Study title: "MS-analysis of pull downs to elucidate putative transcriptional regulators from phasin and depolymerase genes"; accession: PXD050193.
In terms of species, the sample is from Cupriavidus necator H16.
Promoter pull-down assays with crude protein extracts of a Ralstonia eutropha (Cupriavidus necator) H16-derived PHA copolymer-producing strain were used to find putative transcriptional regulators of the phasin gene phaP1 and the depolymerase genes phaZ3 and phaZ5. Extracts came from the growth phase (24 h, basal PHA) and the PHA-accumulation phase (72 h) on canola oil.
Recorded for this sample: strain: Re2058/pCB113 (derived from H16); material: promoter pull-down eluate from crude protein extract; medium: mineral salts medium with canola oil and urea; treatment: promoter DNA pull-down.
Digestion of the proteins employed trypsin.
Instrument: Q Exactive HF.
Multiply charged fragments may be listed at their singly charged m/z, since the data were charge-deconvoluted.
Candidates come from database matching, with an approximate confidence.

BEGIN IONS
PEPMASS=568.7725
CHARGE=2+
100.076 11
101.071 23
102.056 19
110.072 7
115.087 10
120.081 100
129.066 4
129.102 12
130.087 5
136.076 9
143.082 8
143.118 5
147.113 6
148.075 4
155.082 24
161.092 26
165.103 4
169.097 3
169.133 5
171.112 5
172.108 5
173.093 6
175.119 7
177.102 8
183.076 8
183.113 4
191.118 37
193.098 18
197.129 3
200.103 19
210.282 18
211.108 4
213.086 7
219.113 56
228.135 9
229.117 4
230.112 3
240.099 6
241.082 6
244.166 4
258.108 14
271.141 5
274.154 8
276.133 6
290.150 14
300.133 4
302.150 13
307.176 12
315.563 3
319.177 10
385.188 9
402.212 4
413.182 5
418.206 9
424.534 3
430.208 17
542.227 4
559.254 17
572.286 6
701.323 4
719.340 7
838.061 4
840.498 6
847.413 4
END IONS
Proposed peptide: FAAQPGFQEAA
Confidence: near certain
PTMs: none
Molecular formula: C52H73N13O16
Theoretical neutral mass: 1135.5298 Da
Error: +0.5 ppm
Intensity explained: 51%
Bond coverage: 7 of 10
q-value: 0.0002
Organism: Cupriavidus necator
Observed mass: 1135.530 Da
Order not fixed by the main ion series: F1-A2, P5-G6
Explained peaks: immonium Q at 101.071; immonium E at 102.056; immonium F at 120.081; y2-H2O at 143.082; y2 at 161.092; a2 at 191.118; b2 at 219.113; int AAQ at 271.141; b3 at 290.150; int PGF at 302.150; b4 at 418.206; int QPGF at 430.208; int PGFQE at 559.254; b6 at 572.286; y7-H2O at 701.323; b7 at 719.340; b8 at 847.413